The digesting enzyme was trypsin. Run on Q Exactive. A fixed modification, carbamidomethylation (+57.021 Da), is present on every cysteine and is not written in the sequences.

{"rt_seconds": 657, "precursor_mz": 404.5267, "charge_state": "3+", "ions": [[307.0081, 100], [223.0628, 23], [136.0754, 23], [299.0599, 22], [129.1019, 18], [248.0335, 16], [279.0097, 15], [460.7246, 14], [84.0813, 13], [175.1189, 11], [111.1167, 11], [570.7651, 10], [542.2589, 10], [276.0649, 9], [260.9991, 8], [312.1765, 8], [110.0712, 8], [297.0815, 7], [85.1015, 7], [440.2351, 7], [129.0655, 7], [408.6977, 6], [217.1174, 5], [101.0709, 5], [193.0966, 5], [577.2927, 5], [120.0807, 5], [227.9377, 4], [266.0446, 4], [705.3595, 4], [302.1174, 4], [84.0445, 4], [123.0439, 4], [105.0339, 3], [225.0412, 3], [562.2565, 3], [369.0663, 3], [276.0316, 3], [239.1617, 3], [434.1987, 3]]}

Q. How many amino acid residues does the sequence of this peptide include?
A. 10 amino acid residues.

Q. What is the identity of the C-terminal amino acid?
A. R, arginine.

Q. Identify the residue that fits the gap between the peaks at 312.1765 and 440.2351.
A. The residue mass of glutamine (Q) is 128.0586, which matches the gap of 128.0586.

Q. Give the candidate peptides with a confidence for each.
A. AGYSQQHQHR
How sure: 0.99

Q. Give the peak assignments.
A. Q-NH3 immonium (84.0445), a2 (101.0709), H immonium (110.0712), b2 (129.0655), Y immonium (136.0754), y1 (175.1189), y2 (312.1765), y6-NH3++ (408.6977), y3 (440.2351), y7++ (460.7246), y8++ (542.2589), y9-NH3++ (562.2565), y9++ (570.7651), y4 (577.2927), y5 (705.3595)

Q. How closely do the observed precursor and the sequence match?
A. theoretical_mz=404.5270; error=-0.7 ppm.